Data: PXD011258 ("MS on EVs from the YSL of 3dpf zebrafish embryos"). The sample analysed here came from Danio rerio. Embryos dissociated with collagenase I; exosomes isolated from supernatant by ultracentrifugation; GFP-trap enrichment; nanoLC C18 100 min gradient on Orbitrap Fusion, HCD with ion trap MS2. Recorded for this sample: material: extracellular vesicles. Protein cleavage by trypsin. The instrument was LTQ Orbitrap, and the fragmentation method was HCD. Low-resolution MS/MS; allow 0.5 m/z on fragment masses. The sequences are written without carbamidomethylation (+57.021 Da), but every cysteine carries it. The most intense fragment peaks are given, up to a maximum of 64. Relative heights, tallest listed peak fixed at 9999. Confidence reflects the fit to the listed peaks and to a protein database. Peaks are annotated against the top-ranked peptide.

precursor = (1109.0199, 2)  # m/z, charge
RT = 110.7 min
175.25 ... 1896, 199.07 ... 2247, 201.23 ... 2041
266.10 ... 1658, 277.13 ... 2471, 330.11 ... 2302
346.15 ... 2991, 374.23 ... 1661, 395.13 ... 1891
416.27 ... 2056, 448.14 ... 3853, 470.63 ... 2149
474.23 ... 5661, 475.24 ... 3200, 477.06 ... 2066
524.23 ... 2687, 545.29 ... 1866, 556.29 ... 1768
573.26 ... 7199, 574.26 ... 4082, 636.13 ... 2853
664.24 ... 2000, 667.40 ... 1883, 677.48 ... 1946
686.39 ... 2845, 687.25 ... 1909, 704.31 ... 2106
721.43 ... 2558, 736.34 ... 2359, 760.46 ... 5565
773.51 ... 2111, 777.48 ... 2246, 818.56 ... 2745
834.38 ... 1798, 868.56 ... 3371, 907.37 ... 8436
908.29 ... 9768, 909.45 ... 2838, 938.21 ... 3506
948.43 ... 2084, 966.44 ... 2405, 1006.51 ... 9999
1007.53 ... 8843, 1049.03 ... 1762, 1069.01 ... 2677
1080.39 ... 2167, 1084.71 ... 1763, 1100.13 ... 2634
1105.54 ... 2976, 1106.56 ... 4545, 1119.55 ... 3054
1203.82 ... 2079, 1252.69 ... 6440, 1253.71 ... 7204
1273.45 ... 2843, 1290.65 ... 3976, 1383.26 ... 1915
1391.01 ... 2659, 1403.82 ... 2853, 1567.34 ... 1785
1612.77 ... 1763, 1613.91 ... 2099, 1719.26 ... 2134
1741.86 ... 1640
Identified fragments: 175.25 = y1 | 201.23 = b2 | 330.11 = b3 | 416.27 = y3 | 477.06 = b4 | 545.29 = y4 | 721.43 = b6 | 760.46 = y6 | 907.37 = y7 | 1006.51 = y8 | 1100.13 = prec-H2O 2+ | 1105.54 = y9 | 1252.69 = y10
Best match: LSEFEDDEFVVFNTEQIR [high]
PTMs: none
Elemental formula: C99H145N23O35
Monoisotopic mass: 2216.0273 Da
Precursor mass error: -0.9 ppm
Bonds covered: 12 of 17
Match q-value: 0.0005
Protein match: Poly [ADP-ribose] polymerase (parp4, A0A8M6Z886)
Organism: Danio rerio
Precursor neutral mass: 2216.025 Da
Stretches of unproven order: L1-S2, E5-D6, D7-E8, N13-T14, Q16-I17